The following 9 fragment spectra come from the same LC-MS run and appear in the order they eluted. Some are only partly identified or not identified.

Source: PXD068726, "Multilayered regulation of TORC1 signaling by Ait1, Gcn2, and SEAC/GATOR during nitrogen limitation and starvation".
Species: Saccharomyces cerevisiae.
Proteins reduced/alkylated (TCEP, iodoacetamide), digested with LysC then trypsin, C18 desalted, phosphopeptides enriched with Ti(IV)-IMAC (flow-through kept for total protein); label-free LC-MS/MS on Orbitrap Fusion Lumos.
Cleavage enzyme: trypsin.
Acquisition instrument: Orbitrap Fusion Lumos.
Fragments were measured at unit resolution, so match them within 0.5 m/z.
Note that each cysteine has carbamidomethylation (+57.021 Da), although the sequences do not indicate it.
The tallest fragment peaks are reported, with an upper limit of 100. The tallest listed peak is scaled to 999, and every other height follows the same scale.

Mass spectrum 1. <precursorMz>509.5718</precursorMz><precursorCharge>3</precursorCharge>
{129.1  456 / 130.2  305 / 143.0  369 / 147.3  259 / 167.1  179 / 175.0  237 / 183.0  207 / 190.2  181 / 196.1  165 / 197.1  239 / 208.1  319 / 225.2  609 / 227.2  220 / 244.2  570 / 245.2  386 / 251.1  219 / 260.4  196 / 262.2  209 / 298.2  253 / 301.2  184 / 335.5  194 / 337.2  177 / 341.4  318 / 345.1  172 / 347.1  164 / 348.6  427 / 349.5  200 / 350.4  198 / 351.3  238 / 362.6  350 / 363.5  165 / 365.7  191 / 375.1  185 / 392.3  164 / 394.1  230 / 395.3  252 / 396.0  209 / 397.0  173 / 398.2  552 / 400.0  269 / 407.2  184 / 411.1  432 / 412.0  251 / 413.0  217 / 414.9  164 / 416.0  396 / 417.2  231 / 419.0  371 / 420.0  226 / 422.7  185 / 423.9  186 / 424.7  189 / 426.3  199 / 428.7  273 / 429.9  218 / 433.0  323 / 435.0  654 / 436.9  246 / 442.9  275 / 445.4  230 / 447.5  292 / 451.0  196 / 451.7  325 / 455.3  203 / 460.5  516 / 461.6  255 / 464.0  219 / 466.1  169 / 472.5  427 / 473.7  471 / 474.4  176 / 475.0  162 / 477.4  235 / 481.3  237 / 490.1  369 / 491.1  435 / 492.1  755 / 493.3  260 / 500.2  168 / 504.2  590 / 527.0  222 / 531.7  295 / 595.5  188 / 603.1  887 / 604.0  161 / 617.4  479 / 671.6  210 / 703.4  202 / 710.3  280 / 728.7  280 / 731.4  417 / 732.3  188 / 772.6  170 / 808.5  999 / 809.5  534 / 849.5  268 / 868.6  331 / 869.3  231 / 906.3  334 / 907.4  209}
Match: SHGS[Phospho]PIHNNQLSR
Match confidence: fairly confident
Alternative assignments: none
Backbone bonds with an ion: 8 of 12; Source protein: Protein SKG6 (SKG6, P32900)
Fragment matches:
  175.0 y1
  197.1 a2
  225.2 b2 or b4²⁺
  262.2 y2
  351.3 b4-H3PO4
  375.1 y3
  416.0 y10³⁺
  435.0 y7²⁺ or y11³⁺
  451.7 b12³⁺
  464.0 b9-H3PO4²⁺
  491.1 y8²⁺
  617.4 y5
  731.4 y6
  732.3 y6+i
  868.6 y7

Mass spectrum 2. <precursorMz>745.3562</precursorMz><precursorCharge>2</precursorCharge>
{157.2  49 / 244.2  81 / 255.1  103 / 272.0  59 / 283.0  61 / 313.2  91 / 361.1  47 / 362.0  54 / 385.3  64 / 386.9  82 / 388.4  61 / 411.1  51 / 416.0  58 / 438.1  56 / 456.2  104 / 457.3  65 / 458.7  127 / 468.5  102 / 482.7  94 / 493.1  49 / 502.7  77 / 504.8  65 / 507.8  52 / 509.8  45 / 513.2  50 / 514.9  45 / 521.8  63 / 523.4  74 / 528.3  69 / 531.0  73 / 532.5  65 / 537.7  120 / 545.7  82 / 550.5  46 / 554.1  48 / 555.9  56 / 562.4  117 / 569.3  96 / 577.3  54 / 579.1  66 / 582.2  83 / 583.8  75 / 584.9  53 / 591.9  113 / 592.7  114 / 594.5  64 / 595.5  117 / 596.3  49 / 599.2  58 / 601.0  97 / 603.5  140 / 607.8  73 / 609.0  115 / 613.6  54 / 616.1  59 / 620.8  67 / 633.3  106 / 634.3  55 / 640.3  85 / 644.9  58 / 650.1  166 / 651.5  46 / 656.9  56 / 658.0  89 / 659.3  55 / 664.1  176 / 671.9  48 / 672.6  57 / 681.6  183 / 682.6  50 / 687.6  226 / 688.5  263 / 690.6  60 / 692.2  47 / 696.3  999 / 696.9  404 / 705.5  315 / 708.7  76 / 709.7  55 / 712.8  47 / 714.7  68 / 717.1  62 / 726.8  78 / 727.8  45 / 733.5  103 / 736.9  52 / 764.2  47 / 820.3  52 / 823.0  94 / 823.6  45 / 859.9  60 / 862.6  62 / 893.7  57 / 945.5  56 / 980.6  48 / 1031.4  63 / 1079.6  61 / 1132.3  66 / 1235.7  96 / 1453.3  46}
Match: RSS[Phospho]VSHGNEAIPR
Match confidence: leaning
Alternative assignments: RS[Phospho]SVSHGNEAIPR, doubtful; RSSVS[Phospho]HGNEAIPR, doubtful
The site of the modification is ambiguous.
Source protein: Vacuolar amino acid transporter 4 (AVT4, P50944)
Fragment matches for the first candidate:
  157.2 y1-H2O
  244.2 b2
  255.1 y2-NH3
  272.0 y2
  313.2 b3-H3PO4
  385.3 y3
  411.1 b3
  456.2 y4
  493.1 b4-NH3
  569.3 a5
  579.1 b5-H2O
  696.3 p-H3PO4²⁺
  980.6 y9
  1079.6 y10
  1235.7 y12-H3PO4

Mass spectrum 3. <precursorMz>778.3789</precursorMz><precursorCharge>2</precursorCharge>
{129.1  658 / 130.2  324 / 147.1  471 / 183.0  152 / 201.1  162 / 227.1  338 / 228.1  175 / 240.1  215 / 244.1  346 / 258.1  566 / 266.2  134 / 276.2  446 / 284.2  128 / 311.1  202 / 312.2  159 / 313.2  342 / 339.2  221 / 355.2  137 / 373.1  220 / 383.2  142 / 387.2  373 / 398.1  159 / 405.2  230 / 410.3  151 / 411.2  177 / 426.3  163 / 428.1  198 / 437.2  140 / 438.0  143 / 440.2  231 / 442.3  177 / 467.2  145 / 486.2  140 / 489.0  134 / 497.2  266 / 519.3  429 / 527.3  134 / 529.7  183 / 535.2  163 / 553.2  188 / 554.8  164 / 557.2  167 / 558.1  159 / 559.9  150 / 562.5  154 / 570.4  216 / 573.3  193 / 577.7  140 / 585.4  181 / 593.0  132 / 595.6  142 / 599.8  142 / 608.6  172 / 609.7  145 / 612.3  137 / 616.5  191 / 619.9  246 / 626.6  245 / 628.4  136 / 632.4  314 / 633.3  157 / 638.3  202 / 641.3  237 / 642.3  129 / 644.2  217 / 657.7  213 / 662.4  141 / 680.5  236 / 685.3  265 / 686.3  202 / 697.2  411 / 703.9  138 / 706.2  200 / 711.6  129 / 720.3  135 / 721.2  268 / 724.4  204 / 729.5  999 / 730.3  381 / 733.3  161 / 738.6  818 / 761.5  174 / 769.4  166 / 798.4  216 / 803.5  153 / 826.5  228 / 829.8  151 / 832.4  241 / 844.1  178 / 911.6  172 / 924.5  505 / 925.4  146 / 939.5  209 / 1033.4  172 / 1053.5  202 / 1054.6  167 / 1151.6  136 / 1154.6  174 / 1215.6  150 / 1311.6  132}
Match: SRS[Phospho]LTVAELNEEK
Match confidence: leaning
Alternative assignments: SRSLT[Phospho]VAELNEEK, doubtful
The site of the modification is ambiguous.
Source protein: SNF1-activating kinase 1 (SAK1, P38990)
Fragment matches for the first candidate:
  129.1 y1-H2O
  147.1 y1
  227.1 b2-NH3
  244.1 b2
  258.1 y2-H2O
  276.2 y2
  313.2 b3-H3PO4
  383.2 a3
  387.2 y3-H2O
  405.2 y3
  411.2 b3
  426.3 b4-H3PO4
  519.3 y4
  527.3 b5-H3PO4 or b10-H3PO4²⁺
  573.3 y10²⁺
  632.4 y5
  633.3 y5+i
  724.4 b6
  729.5 p-H3PO4²⁺
  761.5 y6
  769.4 p-H2O²⁺
  826.5 b8-H3PO4
  832.4 y7
  924.5 b8
  925.4 b8+i
  939.5 b9-H3PO4
  1151.6 b10
  1311.6 b12-H3PO4

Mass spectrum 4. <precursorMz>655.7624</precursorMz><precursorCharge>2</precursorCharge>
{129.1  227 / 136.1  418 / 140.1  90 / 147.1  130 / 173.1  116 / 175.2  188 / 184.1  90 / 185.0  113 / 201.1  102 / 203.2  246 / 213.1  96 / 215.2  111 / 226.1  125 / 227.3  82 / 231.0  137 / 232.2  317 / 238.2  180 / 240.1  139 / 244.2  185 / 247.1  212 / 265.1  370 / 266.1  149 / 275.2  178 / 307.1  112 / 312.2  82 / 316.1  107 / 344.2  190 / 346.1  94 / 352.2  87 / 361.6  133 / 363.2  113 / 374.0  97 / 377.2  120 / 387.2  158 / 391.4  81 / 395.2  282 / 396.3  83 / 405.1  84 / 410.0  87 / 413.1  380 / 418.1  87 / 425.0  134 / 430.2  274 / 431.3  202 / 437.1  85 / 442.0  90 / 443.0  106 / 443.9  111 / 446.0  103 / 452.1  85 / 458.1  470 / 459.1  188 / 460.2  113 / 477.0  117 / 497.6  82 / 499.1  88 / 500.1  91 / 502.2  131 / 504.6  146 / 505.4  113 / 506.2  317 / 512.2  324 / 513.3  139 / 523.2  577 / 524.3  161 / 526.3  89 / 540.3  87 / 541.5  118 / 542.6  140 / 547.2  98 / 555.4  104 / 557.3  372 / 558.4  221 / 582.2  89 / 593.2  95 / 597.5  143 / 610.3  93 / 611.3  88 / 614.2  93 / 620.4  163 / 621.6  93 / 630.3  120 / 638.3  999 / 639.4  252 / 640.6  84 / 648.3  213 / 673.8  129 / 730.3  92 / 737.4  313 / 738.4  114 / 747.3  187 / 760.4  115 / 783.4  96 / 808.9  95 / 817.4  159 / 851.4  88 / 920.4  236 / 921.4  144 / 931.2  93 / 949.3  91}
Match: EYS[Phospho]NVDQYGR
Match confidence: fairly confident
Alternative assignments: EY[Phospho]SNVDQYGR, doubtful
The site of the modification is ambiguous.
Backbone bonds with an ion: 7 of 9; Source protein: Protein ECM3 (ECM3, Q99252)
Fragment matches for the first candidate:
  136.1 imm Y
  175.2 y1
  215.2 y2-NH3
  232.2 y2
  265.1 a2
  275.2 b2-H2O
  377.2 y3-H2O
  395.2 y3
  396.3 y3+i
  442.0 b3-H2O
  506.2 y4-NH3
  523.2 y4
  524.3 y4+i
  638.3 y5
  639.4 y5+i
  737.4 y6
  738.4 y6+i
  851.4 y7
  920.4 y8-H3PO4
  921.4 y8-H3PO4+i

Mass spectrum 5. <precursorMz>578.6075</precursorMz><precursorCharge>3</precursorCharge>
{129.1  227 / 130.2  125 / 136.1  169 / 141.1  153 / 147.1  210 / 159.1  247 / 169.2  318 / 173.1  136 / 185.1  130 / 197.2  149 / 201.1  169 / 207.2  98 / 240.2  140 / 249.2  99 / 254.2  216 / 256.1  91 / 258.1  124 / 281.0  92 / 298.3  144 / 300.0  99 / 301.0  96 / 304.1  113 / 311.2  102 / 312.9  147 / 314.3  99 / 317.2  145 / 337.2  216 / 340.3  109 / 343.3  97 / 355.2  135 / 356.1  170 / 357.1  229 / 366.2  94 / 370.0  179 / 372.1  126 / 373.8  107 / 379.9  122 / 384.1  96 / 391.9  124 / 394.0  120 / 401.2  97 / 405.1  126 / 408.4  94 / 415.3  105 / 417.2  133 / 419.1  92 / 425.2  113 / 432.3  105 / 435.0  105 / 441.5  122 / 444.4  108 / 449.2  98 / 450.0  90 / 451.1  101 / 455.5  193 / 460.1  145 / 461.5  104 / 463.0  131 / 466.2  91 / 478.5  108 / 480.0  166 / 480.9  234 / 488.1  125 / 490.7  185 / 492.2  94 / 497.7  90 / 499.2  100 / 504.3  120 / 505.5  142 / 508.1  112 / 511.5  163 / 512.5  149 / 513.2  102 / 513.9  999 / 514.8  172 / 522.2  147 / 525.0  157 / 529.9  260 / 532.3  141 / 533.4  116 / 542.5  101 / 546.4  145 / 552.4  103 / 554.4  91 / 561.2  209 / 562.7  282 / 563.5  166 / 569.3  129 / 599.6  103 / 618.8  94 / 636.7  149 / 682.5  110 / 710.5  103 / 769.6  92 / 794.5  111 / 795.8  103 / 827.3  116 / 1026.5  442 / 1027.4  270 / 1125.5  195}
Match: ASIAAPVPCSDLHS[Phospho]TK
Match confidence: leaning
Alternative assignments: ASIAAPVPCSDLHST[Phospho]K, doubtful
The site of the modification is ambiguous.
Source protein: Uncharacterized transporter ESBP6 (ESBP6, P53918)
Fragment matches for the first candidate:
  141.1 b2-H2O
  147.1 y1
  159.1 b2
  254.2 b3-H2O
  317.2 y3-H3PO4
  415.3 y3
  513.9 y9-H3PO4²⁺ or y8²⁺
  552.4 y4
  794.5 b15²⁺
  1026.5 y9-H3PO4

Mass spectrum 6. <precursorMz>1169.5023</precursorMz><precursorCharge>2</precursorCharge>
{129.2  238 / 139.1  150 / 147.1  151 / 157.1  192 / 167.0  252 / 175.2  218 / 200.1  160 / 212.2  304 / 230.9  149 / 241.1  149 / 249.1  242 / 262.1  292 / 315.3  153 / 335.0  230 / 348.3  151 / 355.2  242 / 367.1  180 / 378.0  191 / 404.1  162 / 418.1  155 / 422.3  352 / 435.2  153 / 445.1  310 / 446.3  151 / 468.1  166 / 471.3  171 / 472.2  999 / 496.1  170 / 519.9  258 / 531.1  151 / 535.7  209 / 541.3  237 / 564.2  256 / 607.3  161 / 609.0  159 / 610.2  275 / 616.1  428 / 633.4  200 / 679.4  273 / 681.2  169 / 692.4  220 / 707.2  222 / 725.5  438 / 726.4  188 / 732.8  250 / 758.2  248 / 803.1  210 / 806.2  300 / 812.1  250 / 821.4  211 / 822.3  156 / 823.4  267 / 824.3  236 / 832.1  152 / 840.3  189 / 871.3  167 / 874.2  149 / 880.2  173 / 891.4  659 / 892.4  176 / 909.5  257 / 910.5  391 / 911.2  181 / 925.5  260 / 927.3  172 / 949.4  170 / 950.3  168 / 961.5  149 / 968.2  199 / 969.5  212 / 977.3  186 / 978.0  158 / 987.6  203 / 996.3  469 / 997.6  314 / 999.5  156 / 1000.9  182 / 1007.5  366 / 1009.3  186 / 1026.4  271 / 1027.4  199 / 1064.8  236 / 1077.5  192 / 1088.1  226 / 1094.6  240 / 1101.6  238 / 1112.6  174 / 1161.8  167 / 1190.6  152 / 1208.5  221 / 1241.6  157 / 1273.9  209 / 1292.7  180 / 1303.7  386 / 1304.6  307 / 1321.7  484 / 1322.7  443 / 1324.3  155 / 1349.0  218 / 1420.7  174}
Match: TSPS[Phospho]PTGPNPNNSPSPSS[Phospho]PISR
Match confidence: tentative
Alternative assignments: TS[Phospho]PSPTGPNPNNSPSPSS[Phospho]PISR, doubtful
The site of the modification is ambiguous.
Source protein: COPII coat assembly protein SEC16 (SEC16, P48415)
Fragment matches for the first candidate:
  157.1 y1-H2O
  175.2 y1
  262.1 y2
  355.2 b4-H3PO4
  435.2 b4-H2O
  472.2 y4
  541.3 y5-H3PO4
  610.2 b7-H3PO4
  725.5 y7-H3PO4
  726.4 y6
  821.4 b9-H3PO4
  823.4 y7
  891.4 a9
  909.5 y9-H3PO4
  910.5 y8
  999.5 b10-NH3
  1007.5 y9
  1077.5 y10-NH3
  1094.6 y10
  1208.5 y11
  1321.7 y13-H3PO4
  1322.7 y13-H3PO4+i

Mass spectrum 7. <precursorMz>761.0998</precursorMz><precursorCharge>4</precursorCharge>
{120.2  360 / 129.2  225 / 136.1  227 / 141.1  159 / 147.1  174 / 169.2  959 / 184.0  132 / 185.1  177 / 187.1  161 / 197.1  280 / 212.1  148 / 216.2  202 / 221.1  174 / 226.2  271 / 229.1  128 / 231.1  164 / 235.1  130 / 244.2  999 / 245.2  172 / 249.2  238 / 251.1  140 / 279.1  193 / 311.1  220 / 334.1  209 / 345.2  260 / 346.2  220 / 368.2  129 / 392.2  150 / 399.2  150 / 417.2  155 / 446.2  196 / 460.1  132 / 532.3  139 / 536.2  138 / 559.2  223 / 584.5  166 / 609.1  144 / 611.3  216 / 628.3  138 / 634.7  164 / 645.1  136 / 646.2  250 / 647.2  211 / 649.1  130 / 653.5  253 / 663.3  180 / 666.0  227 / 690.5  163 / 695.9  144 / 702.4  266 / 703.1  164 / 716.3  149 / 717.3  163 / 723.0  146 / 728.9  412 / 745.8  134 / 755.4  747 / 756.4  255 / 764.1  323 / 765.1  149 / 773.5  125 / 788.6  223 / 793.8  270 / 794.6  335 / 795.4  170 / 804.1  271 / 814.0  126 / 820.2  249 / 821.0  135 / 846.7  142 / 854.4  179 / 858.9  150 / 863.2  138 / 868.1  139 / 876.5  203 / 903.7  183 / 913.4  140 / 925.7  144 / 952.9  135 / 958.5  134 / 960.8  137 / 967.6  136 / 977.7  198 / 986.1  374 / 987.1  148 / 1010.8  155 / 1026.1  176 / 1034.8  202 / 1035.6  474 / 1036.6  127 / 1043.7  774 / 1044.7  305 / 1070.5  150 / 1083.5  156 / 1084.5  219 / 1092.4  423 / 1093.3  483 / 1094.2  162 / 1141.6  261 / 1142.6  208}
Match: ADFTNNPVNGYNESDHGRMS[Phospho]PVLTTPK
Match confidence: fairly confident
Alternative assignments: none
Backbone bonds with an ion: 11 of 26; Source protein: DBF2 kinase activator protein MOB1 (MOB1, P40484)
Fragment matches:
  120.2 imm F
  136.1 imm Y
  147.1 y1
  187.1 b2
  244.2 y2
  334.1 b3
  345.2 y3
  417.2 b4-H2O
  446.2 y4
  559.2 y5
  663.3 b6
  755.4 y7
  756.4 y7+i
  868.1 y15²⁺
  986.1 y18-H3PO4²⁺ or b18-H2O²⁺
  1092.4 y19²⁺

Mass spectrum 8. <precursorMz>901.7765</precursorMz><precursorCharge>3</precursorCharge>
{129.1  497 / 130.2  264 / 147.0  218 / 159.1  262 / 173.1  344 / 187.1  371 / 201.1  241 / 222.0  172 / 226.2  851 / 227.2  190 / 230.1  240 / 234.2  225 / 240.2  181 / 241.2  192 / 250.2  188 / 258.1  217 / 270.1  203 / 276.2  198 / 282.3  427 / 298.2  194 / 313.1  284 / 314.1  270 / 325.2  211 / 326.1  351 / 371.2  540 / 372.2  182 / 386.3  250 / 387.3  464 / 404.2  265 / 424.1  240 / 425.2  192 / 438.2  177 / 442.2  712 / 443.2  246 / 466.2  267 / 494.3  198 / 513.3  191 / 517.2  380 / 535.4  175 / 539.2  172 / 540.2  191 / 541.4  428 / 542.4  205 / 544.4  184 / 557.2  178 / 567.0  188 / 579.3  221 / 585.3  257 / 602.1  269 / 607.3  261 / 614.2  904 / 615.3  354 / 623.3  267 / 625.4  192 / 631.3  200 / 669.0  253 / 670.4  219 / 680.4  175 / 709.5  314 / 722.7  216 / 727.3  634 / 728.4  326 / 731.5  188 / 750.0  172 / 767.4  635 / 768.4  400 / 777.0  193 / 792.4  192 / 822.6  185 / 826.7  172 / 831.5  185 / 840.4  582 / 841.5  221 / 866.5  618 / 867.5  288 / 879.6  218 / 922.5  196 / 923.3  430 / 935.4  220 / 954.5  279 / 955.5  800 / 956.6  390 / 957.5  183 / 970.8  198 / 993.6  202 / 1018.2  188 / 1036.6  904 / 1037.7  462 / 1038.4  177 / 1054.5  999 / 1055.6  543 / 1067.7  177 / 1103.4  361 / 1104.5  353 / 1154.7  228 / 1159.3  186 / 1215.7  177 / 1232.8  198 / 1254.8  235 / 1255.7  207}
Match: VSLSSPKS[Phospho]PQENDTVVDILGDAHSK
Match confidence: tentative
Alternative assignments: VSLSS[Phospho]PKSPQENDTVVDILGDAHSK, tentative
The site of the modification is ambiguous.
Source protein: ADP-ribosylation factor-binding protein GGA1 (GGA1, Q06336)
Fragment matches for the first candidate:
  129.1 y1-H2O
  147.0 y1
  159.1 a2
  187.1 b2
  234.2 y2
  371.2 y3
  372.2 y3+i
  387.3 b4
  442.2 y4
  443.2 y4+i
  557.2 y5
  614.2 y6
  615.3 y6+i
  727.3 y7
  728.4 y7+i
  840.4 y8
  841.5 y8+i
  935.4 a9
  955.5 y9
  956.6 y9+i
  993.6 b10-H3PO4
  1018.2 y19-H3PO4²⁺
  1054.5 y10
  1055.6 y10+i
  1159.3 y21²⁺
  1254.8 y12
  1255.7 y12+i

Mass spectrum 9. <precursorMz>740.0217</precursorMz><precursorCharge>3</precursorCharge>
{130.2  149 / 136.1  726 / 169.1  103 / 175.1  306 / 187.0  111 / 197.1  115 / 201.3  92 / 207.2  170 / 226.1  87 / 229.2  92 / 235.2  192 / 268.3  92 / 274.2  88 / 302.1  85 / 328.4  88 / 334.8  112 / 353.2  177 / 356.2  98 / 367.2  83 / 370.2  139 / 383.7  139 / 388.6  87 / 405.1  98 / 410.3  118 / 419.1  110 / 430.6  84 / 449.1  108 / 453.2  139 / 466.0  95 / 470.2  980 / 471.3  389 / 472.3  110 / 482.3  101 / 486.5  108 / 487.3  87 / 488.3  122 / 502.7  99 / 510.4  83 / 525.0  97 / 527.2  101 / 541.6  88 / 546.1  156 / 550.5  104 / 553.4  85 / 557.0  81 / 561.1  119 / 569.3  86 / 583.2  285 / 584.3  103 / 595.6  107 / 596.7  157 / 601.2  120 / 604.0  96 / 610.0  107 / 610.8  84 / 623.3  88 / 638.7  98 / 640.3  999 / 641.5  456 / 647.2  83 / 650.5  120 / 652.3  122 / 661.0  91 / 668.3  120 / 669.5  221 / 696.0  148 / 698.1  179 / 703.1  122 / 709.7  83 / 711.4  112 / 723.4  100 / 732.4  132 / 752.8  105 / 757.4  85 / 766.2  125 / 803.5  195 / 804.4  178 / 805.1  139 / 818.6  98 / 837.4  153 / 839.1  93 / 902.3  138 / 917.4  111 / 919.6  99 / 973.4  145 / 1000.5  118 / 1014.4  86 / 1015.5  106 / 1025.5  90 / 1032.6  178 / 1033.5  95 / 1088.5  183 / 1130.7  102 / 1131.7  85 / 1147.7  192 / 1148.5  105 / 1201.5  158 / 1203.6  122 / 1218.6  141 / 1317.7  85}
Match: S[Phospho]NSRIQAYADDNYGLPVVR
Match confidence: leaning
Alternative assignments: SNS[Phospho]RIQAYADDNYGLPVVR, doubtful
The site of the modification is ambiguous.
Source protein: ARF guanine-nucleotide exchange factor 2 (GEA2, P39993)
Fragment matches for the first candidate:
  136.1 imm Y
  175.1 y1
  274.2 y2
  334.8 b6-H3PO4²⁺
  370.2 b7-H3PO4²⁺
  383.7 b6²⁺
  470.2 y4
  471.3 y4+i
  583.2 y5
  584.3 y5+i
  610.0 y11²⁺
  640.3 y6
  641.5 y6+i
  668.3 b6-H3PO4
  766.2 b6
  803.5 y7
  818.6 b14²⁺
  837.4 b7
  917.4 y8
  1000.5 b8
  1032.6 y9
  1033.5 y9+i
  1088.5 b10-H3PO4
  1147.7 y10
  1148.5 y10+i
  1218.6 y11